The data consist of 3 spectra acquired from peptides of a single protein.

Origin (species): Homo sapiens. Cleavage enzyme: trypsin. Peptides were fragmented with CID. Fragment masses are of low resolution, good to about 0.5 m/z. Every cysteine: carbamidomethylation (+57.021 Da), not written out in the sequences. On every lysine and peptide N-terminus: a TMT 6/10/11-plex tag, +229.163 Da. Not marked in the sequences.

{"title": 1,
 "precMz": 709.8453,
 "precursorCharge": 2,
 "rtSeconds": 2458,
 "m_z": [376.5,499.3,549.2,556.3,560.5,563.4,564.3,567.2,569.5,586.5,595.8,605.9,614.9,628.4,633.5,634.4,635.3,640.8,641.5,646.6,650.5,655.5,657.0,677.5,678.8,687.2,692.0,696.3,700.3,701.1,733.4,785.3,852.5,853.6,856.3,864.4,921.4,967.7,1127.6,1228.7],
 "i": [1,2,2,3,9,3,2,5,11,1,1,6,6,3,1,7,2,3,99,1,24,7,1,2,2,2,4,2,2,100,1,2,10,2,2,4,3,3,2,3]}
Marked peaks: 549.2 is y5-H2O, 563.4 is b3, 567.2 is y5, 634.4 is b4, 635.3 is b4+i, 677.5 is a5, 696.3 is y6-H2O, 701.1 is prec-H2O²⁺, 785.3 is y7, 852.5 is b6, 853.6 is b6+i, 856.3 is y8, 967.7 is b7, 1127.6 is b8, 1228.7 is b9
Best match: GLYAAFDCTAT - near certain

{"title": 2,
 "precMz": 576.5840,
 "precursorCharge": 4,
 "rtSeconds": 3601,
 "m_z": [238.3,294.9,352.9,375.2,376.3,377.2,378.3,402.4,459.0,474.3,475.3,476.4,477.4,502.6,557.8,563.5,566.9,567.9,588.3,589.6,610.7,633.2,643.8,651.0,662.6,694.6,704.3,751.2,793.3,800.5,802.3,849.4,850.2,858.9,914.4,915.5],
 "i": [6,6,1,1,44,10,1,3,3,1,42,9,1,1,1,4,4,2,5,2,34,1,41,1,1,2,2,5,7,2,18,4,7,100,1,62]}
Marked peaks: 238.3 is y2²⁺, 294.9 is y3²⁺, 376.3 is y1, 377.2 is y1+i, 475.3 is y2, 476.4 is y2+i, 588.3 is y3, 694.6 is y10²⁺, 704.3 is b5, 751.2 is y11²⁺, 800.5 is y12²⁺, 802.3 is b13²⁺, 849.4 is b14-H2O²⁺, 858.9 is b14²⁺, 915.5 is b15²⁺
Best match: AFQGAVISPHYDSLLVK - near certain

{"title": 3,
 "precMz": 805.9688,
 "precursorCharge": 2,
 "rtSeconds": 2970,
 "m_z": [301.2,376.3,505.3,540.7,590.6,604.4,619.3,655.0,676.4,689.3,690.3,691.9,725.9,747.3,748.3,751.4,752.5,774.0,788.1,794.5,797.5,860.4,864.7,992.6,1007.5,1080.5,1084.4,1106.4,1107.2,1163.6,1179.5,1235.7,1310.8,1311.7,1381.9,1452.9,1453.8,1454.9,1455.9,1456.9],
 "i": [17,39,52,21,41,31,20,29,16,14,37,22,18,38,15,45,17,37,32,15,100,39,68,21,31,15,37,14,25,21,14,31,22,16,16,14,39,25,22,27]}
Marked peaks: 301.2 is b1, 376.3 is y1, 505.3 is y2 or b3, 604.4 is y3, 619.3 is b4, 676.4 is b5, 747.3 is b6, 748.3 is b6+i, 751.4 is y4, 752.5 is y4+i, 860.4 is b7, 864.7 is y5, 992.6 is y7, 1007.5 is b8, 1163.6 is y9, 1235.7 is b10, 1310.8 is y10, 1311.7 is y10+i
Best match: AFGNGALFVEK - near certain

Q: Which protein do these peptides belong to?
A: Pyruvate carboxylase, mitochondrial (PC, P11498).

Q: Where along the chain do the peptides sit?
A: AFGNGALFVEK (227-237), AFQGAVISPHYDSLLVK (412-428), GLYAAFDCTAT (843-853).

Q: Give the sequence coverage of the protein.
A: Covered residues: 39/1178 (3%).